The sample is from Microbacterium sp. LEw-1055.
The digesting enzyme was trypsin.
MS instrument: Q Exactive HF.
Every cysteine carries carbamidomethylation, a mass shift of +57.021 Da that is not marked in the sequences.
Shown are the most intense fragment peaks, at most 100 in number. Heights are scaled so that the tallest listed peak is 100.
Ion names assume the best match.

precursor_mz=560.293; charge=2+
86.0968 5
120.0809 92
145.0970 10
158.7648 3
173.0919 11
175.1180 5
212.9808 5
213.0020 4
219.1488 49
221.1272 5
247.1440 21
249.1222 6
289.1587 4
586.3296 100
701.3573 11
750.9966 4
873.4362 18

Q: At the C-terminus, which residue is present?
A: Arginine (R).

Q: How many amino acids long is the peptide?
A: Length: 11 residues.

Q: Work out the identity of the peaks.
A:
y1+	175.1180
y3+	289.1587
y6+	586.3296
y7+	701.3573
y9+	873.4362
b2+	247.1440
a2+	219.1488
int. TA-CO	145.0970
int. TA	173.0919
int. FT-CO	221.1272
int. FT	249.1222
imm F	120.0809

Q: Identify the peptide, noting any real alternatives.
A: VFTADPTVGGR (confidence 0.99)